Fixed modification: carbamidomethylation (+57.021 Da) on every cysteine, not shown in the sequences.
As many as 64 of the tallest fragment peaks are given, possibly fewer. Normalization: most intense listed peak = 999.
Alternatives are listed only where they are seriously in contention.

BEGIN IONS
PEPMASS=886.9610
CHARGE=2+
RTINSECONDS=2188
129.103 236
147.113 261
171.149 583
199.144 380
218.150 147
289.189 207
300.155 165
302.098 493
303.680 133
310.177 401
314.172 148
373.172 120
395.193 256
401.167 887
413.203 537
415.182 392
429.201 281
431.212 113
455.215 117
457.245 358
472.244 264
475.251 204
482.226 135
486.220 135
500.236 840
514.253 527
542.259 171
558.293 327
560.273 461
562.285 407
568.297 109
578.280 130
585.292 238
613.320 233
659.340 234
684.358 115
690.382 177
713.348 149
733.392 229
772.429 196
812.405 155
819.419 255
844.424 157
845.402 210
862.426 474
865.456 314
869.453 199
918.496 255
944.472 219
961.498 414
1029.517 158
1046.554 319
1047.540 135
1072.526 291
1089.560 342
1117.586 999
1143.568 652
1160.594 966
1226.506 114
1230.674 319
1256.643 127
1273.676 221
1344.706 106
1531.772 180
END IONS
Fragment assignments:
  129.103 y1-H2O
  147.113 y1
  171.149 a2
  199.144 b2
  218.150 y2
  289.189 y3
  300.155 internal DAI
  302.098 internal DDA
  314.172 b3
  401.167 internal VDDA
  415.182 internal DDAI
  429.201 b4
  457.245 y5-H2O
  472.244 y9-H2O(2+)
  475.251 y5
  482.226 b5-H2O
  500.236 b5
  562.285 y6
  613.320 b6
  684.358 b7
  733.392 y7
  812.405 b8
  844.424 y8-H2O
  845.402 y8-NH3
  862.426 y8
  944.472 y9-NH3
  961.498 y9
  1072.526 y10-NH3
  1089.560 y10
  1143.568 y11-NH3
  1160.594 y11
  1256.643 y12-NH3
  1273.676 y12
  1344.706 y13
Peptide: VVDDAIAQVEK[Carbamyl]SGEAAK
Confidence: 90%
PTMs: carbamylation on K11 | Elemental formula: C74H125N21O29 | Calculated mass: 1771.8952 Da | Mass error: +6.9 ppm | Bond coverage: 14 of 16 | Neutral mass: 1771.907 Da | Residues the ladder does not order: G13-E14

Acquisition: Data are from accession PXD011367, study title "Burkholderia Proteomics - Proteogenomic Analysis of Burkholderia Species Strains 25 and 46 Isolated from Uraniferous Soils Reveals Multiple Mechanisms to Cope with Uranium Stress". This one is from Burkholderia sp. H5.7(2011). Protease used: trypsin. The instrument in this experiment was Q Exactive.